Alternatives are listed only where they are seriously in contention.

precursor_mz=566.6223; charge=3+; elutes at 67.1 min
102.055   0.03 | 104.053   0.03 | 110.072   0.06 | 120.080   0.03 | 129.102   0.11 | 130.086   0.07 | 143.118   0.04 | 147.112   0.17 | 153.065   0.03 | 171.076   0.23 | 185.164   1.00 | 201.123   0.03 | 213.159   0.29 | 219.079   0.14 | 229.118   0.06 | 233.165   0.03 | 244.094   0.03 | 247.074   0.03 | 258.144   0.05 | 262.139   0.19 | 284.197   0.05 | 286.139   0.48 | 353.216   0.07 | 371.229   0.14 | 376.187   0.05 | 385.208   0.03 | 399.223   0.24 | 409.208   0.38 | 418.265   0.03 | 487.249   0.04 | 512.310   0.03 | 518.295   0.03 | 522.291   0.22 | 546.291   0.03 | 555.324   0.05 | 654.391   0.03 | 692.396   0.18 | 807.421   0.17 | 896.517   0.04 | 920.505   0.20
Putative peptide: DMNEQALEIVHSLAK (good, 90%)
Monoisotopic mass: 1696.8454 Da
Precursor error: -0.2 ppm
Intensity explained: 16%
Bond coverage: 6 of 14
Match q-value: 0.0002
From protein: Aspartate--ammonia ligase (asnA, A0AA87TEU9)
Observed mass: 1696.845 Da
Fragment annotation: 102.055 (Imm-E); 104.053 (Imm-M); 110.072 (Imm-H); 129.102 (y1-H2O); 130.086 (y1-NH3); 147.112 (y1); 201.123 (y2-NH3); 219.079 (a2); 247.074 (b2); 418.265 (y4); 555.324 (y5); 654.391 (y6); 896.517 (y8)
Probably co-isolated: LVIDGIIFDK [z=2] - 213.159 (b2); 262.139 (y2); 409.208 (y3); 522.291 (y4); 692.396 (y6); 807.421 (y7); 920.505 (y8)

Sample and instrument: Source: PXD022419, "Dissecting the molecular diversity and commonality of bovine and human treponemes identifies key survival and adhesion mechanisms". Recorded for this sample: material: cell pellet. Digestion: trypsin. The instrument was Q Exactive.